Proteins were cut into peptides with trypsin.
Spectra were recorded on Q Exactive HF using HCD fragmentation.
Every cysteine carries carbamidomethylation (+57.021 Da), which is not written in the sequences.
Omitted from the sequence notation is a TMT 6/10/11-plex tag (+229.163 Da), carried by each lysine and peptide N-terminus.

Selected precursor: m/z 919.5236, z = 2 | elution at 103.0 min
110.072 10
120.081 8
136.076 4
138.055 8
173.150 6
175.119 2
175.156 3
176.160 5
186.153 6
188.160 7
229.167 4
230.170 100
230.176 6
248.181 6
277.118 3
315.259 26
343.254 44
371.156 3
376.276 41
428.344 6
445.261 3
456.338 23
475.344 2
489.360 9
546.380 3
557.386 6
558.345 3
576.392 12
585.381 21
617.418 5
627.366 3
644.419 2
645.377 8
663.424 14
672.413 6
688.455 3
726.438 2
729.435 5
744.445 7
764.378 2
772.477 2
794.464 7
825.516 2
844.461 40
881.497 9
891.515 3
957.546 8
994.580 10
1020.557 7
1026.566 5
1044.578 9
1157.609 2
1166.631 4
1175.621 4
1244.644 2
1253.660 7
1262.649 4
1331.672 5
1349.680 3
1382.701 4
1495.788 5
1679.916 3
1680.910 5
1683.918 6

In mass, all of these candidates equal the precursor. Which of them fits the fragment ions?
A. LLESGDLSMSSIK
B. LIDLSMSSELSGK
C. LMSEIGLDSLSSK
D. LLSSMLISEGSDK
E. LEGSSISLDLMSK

A; LLESGDLSMSSIK. Matched fragment ions of the b and y series: 22 for A, 5 for B, 5 for C, 5 for D and 3 for E.

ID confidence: 99%
Assignments:
- tag ion, 230.170
- a1, 315.259
- b1, 343.254
- y1, 376.276
- a2, 428.344
- b2, 456.338
- y2, 489.360
- a3, 557.386
- y3, 576.392
- b3, 585.381
- a4, 644.419
- y4, 663.424
- b4, 672.413
- b5, 729.435
- y5, 794.464
- b6, 844.461
- y6, 881.497
- b7, 957.546
- y7, 994.580
- b8-H2O, 1026.566
- b8, 1044.578
- b9-H2O, 1157.609
- y9, 1166.631
- b9, 1175.621
- b10-H2O, 1244.644
- y10, 1253.660
- b10, 1262.649
- b11-H2O, 1331.672
- b11, 1349.680
- y11, 1382.701
- y12, 1495.788